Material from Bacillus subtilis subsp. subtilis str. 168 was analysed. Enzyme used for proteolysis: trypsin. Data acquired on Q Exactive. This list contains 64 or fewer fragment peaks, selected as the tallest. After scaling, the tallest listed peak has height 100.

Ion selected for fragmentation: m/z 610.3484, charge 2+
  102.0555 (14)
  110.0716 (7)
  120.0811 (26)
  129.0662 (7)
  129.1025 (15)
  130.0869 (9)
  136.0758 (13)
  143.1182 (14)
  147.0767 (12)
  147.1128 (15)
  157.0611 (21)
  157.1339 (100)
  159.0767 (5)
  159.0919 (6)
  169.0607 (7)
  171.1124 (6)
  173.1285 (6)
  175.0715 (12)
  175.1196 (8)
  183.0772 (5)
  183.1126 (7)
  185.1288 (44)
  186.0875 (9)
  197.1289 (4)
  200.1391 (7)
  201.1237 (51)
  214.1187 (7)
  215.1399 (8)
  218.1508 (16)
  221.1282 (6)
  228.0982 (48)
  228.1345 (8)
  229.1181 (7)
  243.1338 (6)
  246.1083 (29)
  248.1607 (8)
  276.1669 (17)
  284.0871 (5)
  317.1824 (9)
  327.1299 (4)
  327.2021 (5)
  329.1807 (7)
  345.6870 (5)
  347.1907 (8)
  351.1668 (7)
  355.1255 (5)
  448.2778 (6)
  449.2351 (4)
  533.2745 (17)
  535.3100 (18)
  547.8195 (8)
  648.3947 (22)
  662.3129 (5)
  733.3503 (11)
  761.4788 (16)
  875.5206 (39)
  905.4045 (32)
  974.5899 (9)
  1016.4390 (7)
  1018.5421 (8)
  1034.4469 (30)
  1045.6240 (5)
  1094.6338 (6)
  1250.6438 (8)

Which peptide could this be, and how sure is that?
SSAVNLLSSLTK - 99%

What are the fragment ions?
y1-H2O 129.1025, y1-NH3 130.0869, a2 147.0767, y1 147.1128, b2-H2O 157.0611, b2 175.0715, b3-H2O 228.0982, b3 246.1083, y2 248.1607, internal VNL 327.2021, y4 448.2778, y5 535.3100, y6 648.3947, y7 761.4788, y8 875.5206, y9 974.5899, y10 1045.6240

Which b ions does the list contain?
b2 and b3.

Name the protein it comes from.
Uncharacterized protein YhzB (yhzB, O31588), residues 180 to 191.